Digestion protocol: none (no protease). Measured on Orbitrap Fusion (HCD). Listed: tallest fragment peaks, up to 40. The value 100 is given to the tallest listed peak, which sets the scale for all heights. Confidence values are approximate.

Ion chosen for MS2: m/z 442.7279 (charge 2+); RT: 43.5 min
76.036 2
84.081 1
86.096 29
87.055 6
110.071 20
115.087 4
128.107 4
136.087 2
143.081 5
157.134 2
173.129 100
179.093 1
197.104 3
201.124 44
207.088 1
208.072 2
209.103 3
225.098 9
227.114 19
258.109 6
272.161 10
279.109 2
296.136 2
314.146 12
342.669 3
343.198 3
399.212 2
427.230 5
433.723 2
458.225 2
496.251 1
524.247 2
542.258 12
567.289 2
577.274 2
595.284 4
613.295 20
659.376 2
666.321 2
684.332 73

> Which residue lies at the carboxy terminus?
That is alanine (A).

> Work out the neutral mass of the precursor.
Neutral mass: 883.441 Da; formula: (m/z − 1.00728) × 2.

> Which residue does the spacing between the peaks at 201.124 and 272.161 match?
The spacing of 71.037 matches alanine (A), whose residue mass is 71.037.

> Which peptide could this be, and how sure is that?
SLAADISHA
Probability: 0.99

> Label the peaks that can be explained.
* 86.10 = immonium L/I
* 110.07 = immonium H
* 115.09 = int(AA-CO)
* 143.08 = int(AA)
* 173.13 = a2
* 197.10 = int(SH-CO)
* 201.12 = b2
* 207.09 = int(SH-H2O)
* 209.10 = y2-H2O
* 225.10 = int(SH)
* 227.11 = y2
* 258.11 = int(AAD)
* 272.16 = b3
* 296.14 = y3-H2O
* 314.15 = y3
* 342.67 = y7++
* 343.20 = b4
* 399.21 = y8++
* 427.23 = y4
* 433.72 = parent-H2O++
* 458.23 = b5
* 524.25 = y5-H2O
* 542.26 = y5
* 595.28 = y6-H2O
* 613.30 = y6
* 666.32 = y7-H2O
* 684.33 = y7